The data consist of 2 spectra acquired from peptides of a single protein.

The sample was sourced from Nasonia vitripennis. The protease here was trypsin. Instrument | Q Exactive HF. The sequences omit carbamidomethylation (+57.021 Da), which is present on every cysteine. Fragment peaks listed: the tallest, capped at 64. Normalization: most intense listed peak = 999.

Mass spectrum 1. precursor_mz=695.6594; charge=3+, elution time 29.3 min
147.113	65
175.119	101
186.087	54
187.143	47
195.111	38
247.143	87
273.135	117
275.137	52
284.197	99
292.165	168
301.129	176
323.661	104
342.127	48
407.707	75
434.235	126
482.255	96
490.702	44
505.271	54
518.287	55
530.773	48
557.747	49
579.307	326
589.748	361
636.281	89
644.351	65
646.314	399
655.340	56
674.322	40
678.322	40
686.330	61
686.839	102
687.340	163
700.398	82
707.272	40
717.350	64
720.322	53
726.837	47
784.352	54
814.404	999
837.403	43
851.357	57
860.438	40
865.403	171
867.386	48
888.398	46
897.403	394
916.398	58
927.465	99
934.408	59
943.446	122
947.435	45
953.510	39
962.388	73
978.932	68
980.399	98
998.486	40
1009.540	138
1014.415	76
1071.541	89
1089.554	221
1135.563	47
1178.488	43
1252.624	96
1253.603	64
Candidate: KYPEDSFM(ox)KEPAPDTTGR
Assignment confidence: 99%
Ions assigned: 175.12: y1, 195.11: b3^2, 275.14: y5^2, 292.17: b2, 323.66: y6^2, 342.13: int. PED, 407.71: y8^2, 434.24: y4, 636.28: b10^2, 646.31: y6, 674.32: y12-H2O^2, 717.35: y7, 720.32: b6, 726.84: y13^2, 784.35: y14^2, 814.40: y8, 865.40: y16-CH4SO^2, 867.39: b7, 888.40: y16-H2O^2, 897.40: y16^2, 943.45: y9, 978.93: y17^2, 1014.42: b8, 1071.54: y10

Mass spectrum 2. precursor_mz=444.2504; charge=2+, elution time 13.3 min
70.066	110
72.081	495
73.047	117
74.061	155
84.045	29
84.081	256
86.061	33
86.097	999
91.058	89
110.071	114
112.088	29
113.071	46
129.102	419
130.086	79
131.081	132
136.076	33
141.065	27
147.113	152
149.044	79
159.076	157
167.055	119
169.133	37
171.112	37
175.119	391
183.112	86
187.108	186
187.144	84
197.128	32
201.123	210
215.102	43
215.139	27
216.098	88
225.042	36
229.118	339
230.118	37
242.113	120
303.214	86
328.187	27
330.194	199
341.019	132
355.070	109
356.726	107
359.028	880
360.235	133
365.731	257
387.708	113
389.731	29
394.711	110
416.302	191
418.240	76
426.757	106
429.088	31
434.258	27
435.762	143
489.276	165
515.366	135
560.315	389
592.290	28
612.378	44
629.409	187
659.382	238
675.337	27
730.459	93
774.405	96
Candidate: IDVAEGKR
Assignment confidence: 99%
Ions assigned: 72.08: imm(V), 84.05: imm(E-H2O), 84.08: imm(K-NH3), 86.10: imm(L/I), 112.09: imm(R-NH3), 171.11: int. VA, 175.12: y1, 187.11: int. DV-CO, 201.12: a2, 215.10: int. DV, 229.12: b2, 303.21: y2, 328.19: b3, 330.19: y6^2, 360.24: y3, 387.71: y7^2, 489.28: y4, 560.32: y5, 659.38: y6, 774.41: y7

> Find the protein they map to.
Eukaryotic translation initiation factor 4H (100114300, A0A7M7HDG2).

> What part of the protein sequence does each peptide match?
IDVAEGKR (100-107), KYPEDSFMKEPAPDTTGR (235-252).

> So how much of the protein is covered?
Sequence coverage: 26/297 residues, 9%.